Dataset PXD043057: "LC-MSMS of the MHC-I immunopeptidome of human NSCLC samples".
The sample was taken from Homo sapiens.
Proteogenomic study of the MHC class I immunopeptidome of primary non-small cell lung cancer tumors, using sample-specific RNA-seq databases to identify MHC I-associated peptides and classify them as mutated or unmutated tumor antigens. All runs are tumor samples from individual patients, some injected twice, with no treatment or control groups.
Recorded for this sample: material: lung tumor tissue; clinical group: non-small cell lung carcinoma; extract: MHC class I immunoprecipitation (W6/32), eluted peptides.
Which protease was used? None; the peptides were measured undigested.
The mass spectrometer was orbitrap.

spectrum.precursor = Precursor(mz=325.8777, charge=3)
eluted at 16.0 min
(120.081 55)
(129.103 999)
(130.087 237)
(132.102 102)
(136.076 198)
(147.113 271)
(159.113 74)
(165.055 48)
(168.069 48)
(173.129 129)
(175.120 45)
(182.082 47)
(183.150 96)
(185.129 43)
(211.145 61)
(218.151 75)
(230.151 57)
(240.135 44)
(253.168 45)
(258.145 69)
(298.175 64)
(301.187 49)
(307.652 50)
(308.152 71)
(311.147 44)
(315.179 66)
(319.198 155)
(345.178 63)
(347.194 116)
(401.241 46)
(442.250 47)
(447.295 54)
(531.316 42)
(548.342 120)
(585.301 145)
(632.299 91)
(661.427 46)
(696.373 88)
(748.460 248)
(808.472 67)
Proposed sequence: KVSLTKTAK - almost certain, 99%
Modified residues: none | Elemental formula: C43H82N12O13 | Theoretical neutral mass: 974.6124 Da | Precursor mass error: -1.2 ppm | Cleavages seen: 7 of 8 | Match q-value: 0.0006 | From protein: mRNA turnover protein 4 homolog (MRTO4, Q9UKD2) | Protein positions: 9-17 | Species: Homo sapiens | Neutral mass: 974.611 Da | Residues the ladder does not order: K1-V2
Annotated peaks:
(120.081 55) [?]
(129.103 999) [y1-H2O]
(130.087 237) [y1-NH3]
(132.102 102) [?]
(136.076 198) [?]
(147.113 271) [y1]
(159.113 74) [?]
(165.055 48) [?]
(168.069 48) [?]
(173.129 129) [?]
(175.120 45) [?]
(182.082 47) [?]
(183.150 96) [?]
(185.129 43) [?]
(211.145 61) [b2-NH3]
(218.151 75) [y2]
(230.151 57) [?]
(240.135 44) [?]
(253.168 45) [?]
(258.145 69) [?]
(298.175 64) [b3-NH3]
(301.187 49) [y3-H2O]
(307.652 50) [?]
(308.152 71) [?]
(311.147 44) [?]
(315.179 66) [?]
(319.198 155) [y3]
(345.178 63) [?]
(347.194 116) [?]
(401.241 46) [int(VSLT)]
(442.250 47) [?]
(447.295 54) [y4]
(531.316 42) [y5-NH3]
(548.342 120) [y5]
(585.301 145) [?]
(632.299 91) [?]
(661.427 46) [y6]
(696.373 88) [?]
(748.460 248) [y7]
(808.472 67) [?]